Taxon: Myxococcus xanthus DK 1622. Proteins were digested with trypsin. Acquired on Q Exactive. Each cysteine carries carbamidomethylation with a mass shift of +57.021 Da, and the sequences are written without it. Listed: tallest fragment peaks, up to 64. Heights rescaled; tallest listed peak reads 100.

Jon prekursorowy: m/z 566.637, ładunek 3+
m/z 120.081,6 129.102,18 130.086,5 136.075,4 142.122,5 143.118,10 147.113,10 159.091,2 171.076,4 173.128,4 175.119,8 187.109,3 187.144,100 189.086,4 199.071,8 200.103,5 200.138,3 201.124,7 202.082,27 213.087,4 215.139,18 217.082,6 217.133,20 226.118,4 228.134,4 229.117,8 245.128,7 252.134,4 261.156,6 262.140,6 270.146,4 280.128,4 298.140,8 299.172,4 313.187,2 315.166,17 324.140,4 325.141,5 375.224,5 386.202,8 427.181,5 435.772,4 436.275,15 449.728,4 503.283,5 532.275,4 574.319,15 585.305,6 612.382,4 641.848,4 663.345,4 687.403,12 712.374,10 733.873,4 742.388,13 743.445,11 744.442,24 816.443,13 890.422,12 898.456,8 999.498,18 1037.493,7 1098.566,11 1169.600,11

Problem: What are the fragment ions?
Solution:
129.102,y1-H2O
130.086,y1-NH3
147.113,y1
159.091,Imm-W
187.144,a2
215.139,b2
299.172,int NLA
315.166,int LSN
386.202,int SNLA
449.728,y7++
585.305,y10++
641.848,y11++
712.374,y6
733.873,y13-NH3++
742.388,y13++
898.456,y7
999.498,y8
1098.566,y9
1169.600,y10

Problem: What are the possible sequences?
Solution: TLSNLAVTWHNEGKK [99%]

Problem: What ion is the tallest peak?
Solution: m/z 187.144 is a2: the first 2 residues (TL), charge 1+, minus CO.

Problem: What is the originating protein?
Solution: Tetratricopeptide repeat protein (MXAN_4870, Q1D2U5), residues 462 to 476.

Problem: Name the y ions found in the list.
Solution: y1, y6, y7, y8, y9, y10, y11 and y13.

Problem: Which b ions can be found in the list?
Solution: b2.